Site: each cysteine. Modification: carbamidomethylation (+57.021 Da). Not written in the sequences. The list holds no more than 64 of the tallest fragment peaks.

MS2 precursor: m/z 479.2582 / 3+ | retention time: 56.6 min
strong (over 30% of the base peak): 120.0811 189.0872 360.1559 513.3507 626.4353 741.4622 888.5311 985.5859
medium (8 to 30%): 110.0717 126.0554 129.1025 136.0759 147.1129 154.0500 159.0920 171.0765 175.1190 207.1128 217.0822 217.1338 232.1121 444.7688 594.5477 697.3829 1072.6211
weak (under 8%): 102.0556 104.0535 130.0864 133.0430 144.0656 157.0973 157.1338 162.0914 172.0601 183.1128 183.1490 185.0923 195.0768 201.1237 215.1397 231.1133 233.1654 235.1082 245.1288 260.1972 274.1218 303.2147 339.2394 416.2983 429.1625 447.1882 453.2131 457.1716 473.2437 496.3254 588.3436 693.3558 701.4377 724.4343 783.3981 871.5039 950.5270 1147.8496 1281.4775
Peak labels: 175.12 (y1); 303.21 (y2); 416.30 (y3); 513.35 (y4); 626.44 (y5); 741.46 (y6); 888.53 (y7); 444.77 (y7 2+); 985.59 (y8); 1072.62 (y9); 217.08 (b2); 496.33 (y4-NH3); 724.43 (y6-NH3); 871.50 (y7-NH3); 189.09 (a2); 157.10 (internal-SP-CO); 185.09 (internal-SP); 207.11 (internal-FS-CO); 217.13 (internal-PF-CO); 235.11 (internal-FS); 245.13 (internal-PF); 339.24 (internal-PLK); 360.16 (internal-PFD); 447.19 (internal-SPFD); 473.24 (internal-PFDL); 102.06 (E immonium); 120.08 (F immonium)
Best match: SEFSPFDLPLKR, probability 0.99
PTMs: none
Chemical formula: C67H102N16O19
Matched intensity: 76%
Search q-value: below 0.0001
From protein: (P)ppGpp synthetase (FUT82_12790, A0A0B7GXH4)
Position in protein: 172-183
Stretches of unproven order: S1-E2

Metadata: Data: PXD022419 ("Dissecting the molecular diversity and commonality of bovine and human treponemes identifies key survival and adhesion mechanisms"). Enzymatic digestion was performed using trypsin. The experiment used Q Exactive as its mass spectrometer.